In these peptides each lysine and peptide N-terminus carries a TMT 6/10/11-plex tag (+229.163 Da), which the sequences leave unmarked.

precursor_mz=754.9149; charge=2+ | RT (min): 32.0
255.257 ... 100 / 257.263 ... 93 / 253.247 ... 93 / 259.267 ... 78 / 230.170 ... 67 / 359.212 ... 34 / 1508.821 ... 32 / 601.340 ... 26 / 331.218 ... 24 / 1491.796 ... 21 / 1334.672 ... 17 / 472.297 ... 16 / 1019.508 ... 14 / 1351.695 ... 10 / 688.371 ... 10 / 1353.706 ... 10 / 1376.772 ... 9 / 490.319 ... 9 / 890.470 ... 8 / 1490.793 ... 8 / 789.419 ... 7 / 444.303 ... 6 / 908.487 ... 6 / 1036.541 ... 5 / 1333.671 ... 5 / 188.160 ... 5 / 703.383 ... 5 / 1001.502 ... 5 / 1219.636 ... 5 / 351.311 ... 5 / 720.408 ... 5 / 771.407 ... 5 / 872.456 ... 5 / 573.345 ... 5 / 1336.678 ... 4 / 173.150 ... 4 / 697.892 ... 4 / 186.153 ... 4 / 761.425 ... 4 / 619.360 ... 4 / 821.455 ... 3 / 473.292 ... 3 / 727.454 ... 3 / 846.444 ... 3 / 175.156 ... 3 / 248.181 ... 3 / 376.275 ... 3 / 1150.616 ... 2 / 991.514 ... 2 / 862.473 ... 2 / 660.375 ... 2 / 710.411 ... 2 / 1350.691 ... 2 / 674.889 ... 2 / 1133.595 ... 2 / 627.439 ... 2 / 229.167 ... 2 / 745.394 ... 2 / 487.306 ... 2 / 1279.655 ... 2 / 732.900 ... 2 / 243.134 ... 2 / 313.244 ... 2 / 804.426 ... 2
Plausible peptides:
1. ELESTTEKN (99%)
Mods: only the fixed ones | Formula: C58[13C]8H111N13[15N]2O24 | Calculated monoisotopic mass: 1507.8135 Da | Precursor mass error: +1.1 ppm | From protein: 26S proteasome complex subunit SEM1 (KIW84_053341, A0A9D4WSP7) | Protein positions: 65-73 | Taxon: Pisum sativum | Measured neutral mass: 1507.815 Da | Residues whose order the peaks leave open: none
Assignments:
255.257 ... 100 ? / 257.263 ... 93 ? / 253.247 ... 93 ? / 259.267 ... 78 ? / 230.170 ... 67 tag ion / 359.212 ... 34 b1 / 1508.821 ... 32 precursor / 601.340 ... 26 b3 / 331.218 ... 24 a1 / 1491.796 ... 21 ? / 1334.672 ... 17 ? / 472.297 ... 16 b2 / 1019.508 ... 14 b7 / 1351.695 ... 10 ? / 688.371 ... 10 b4 / 1353.706 ... 10 ? / 1376.772 ... 9 b8 / 490.319 ... 9 y2 / 890.470 ... 8 b6 / 1490.793 ... 8 ? / 789.419 ... 7 b5 / 444.303 ... 6 a2 / 908.487 ... 6 y6 / 1036.541 ... 5 ? / 1333.671 ... 5 ? / 188.160 ... 5 ? / 703.383 ... 5 y4-NH3 / 1001.502 ... 5 b7-H2O / 1219.636 ... 5 ? / 351.311 ... 5 ? / 720.408 ... 5 y4 / 771.407 ... 5 b5-H2O / 872.456 ... 5 b6-H2O / 573.345 ... 5 a3 / 1336.678 ... 4 ? / 173.150 ... 4 ? / 697.892 ... 4 ? / 186.153 ... 4 ? / 761.425 ... 4 a5 / 619.360 ... 4 y3 / 821.455 ... 3 y5 / 473.292 ... 3 y2-NH3 / 727.454 ... 3 ? / 846.444 ... 3 ? / 175.156 ... 3 ? / 248.181 ... 3 ? / 376.275 ... 3 ? / 1150.616 ... 2 y8 / 991.514 ... 2 a7 / 862.473 ... 2 a6 / 660.375 ... 2 a4 / 710.411 ... 2 ? / 1350.691 ... 2 ? / 674.889 ... 2 ? / 1133.595 ... 2 y8-NH3 / 627.439 ... 2 ? / 229.167 ... 2 ? / 745.394 ... 2 ? / 487.306 ... 2 ? / 1279.655 ... 2 ? / 732.900 ... 2 ? / 243.134 ... 2 ? / 313.244 ... 2 ? / 804.426 ... 2 y5-NH3

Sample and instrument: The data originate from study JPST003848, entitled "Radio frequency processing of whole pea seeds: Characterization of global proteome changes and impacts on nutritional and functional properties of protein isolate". The sample under study is from Lathyrus oleraceus subsp. oleraceus. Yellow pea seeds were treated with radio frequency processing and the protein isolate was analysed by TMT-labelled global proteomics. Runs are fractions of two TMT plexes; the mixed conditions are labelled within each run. Conditions of this sample: material: seed protein isolate. Protease: trypsin. Instrument for these spectra: Q Exactive.